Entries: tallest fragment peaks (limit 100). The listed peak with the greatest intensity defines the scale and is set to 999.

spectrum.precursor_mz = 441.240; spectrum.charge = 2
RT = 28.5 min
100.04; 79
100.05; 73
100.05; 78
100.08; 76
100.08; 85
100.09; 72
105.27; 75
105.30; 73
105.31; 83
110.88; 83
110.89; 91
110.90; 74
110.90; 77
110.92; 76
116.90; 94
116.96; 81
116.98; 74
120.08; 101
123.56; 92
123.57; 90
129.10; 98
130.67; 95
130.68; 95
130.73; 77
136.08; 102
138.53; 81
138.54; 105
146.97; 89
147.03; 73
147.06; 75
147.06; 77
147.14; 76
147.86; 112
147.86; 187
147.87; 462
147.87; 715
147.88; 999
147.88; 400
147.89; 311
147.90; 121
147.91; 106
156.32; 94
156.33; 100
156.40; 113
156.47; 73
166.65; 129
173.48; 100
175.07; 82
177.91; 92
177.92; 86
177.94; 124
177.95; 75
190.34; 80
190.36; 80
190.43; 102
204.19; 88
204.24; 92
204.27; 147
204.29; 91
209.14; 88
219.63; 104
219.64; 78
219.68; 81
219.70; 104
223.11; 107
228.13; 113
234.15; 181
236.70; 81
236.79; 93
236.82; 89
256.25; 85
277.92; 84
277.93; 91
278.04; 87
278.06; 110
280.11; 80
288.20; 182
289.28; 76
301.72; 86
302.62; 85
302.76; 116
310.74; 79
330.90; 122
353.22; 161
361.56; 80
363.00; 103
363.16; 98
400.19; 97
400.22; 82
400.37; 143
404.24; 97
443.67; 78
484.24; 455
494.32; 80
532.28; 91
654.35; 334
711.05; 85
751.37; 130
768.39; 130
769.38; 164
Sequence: LNGLSYSK, probable
Chemical formula: C39H64N10O13
Monoisotopic mass: 880.4654 Da
Intensity explained: 12%
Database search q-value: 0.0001
From protein: Large ribosomal subunit protein bL20 (rplT, Q728R8)
Precursor neutral mass: 880.465 Da
Peaks accounted for:
234.15,y(2) +SK
484.24,y(4) +SY
654.35,y(6) +GL
768.39,y(7) +N
228.13,b(2) +LN
129.10,y(1)-H2O
751.37,y(7)-NH3
136.08,Imm-Y

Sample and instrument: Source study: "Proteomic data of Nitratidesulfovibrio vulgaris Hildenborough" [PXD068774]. Species sampled: Nitratidesulfovibrio vulgaris str. Hildenborough. The sample: strain: Hildenborough DSM 644; material: whole cell pellet; treatment: no sulfamethoxazole; dose: 0 µM; medium: hydrogen, acetate, sulfate; time: day 31, late stationary phase; extract: tryptic digest of crude extract. The peptides come from proteins digested with trypsin. The instrument was Orbitrap Fusion, and the fragmentation method was HCD.